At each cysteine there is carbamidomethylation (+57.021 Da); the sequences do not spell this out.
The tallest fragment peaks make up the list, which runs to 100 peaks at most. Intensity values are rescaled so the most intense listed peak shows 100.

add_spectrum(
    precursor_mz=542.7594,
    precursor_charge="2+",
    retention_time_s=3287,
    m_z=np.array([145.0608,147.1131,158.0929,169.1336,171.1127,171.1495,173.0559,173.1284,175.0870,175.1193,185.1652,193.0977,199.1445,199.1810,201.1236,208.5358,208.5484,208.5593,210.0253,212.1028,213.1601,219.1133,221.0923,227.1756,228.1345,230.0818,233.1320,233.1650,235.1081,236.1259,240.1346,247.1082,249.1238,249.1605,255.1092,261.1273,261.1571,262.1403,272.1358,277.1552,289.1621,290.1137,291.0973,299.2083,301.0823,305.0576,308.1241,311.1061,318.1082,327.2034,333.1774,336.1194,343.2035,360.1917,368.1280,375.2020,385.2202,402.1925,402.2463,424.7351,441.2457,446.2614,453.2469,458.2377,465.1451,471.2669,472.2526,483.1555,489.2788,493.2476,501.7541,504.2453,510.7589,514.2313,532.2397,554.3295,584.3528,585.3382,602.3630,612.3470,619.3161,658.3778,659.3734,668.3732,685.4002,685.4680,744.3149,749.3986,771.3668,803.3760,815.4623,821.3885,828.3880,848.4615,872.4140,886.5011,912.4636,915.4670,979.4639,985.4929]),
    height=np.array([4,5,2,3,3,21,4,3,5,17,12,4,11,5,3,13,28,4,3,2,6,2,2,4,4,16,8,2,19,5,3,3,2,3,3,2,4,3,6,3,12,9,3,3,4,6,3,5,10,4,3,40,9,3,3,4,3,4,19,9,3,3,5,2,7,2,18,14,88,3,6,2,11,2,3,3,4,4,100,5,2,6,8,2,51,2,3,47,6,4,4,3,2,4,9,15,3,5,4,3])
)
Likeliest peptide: DGYM[Oxidation]LSLNR
Match probability: 0.99
Lower-ranked matches: n/a
Modified residues: oxidation on M4
Elemental formula: C45H73N13O16S
Calculated monoisotopic mass: 1083.5019 Da
Mass error: +2.2 ppm
Matched intensity: 60%
Backbone bonds with an ion: 7 of 8
Protein: Fetuin-B (Fetub, Q9QXC1)
Position in protein: 61-69
Organism: Mus musculus
Neutral mass: 1083.504 Da
Annotated peaks:
* 175.1193 = y1
* 289.1621 = y2
* 402.2463 = y3
* 489.2788 = y4
* 602.3630 = y5
* 749.3986 = y6
* 375.2020 = y6(2+)
* 912.4636 = y7
* 173.0559 = b2
* 336.1194 = b3
* 483.1555 = b4
* 158.0929 = y1-NH3
* 272.1358 = y2-NH3
* 385.2202 = y3-NH3
* 471.2669 = y4-H2O
* 472.2526 = y4-NH3
* 584.3528 = y5-H2O
* 585.3382 = y5-NH3
* 685.4002 = y6-CH4SO
* 343.2035 = y6-CH4SO(2+)
* 848.4615 = y7-CH4SO
* 318.1082 = b3-H2O
* 465.1451 = b4-H2O
* 532.2397 = b5-CH4SO
* 145.0608 = a2
* 308.1241 = a3
* 510.7589 = precursor-CH4SO(2+)
* 173.1284 = LS-CO internal
* 193.0977 = GY-CO internal
* 201.1236 = LS internal
* 221.0923 = GY internal
* 228.1345 = LN internal
* 233.1320 = M[Oxidation]L-CO internal
* 261.1273 = M[Oxidation]L internal
* 311.1061 = YM[Oxidation] internal
* 368.1280 = GYM[Oxidation] internal

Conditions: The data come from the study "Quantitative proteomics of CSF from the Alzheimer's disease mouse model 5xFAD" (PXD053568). The sample was prepared from Mus musculus. Experimental condition: material: cerebrospinal fluid. The proteins were cleaved with trypsin. The peptide ions were fragmented by HCD; the mass spectrometer was Q Exactive HF.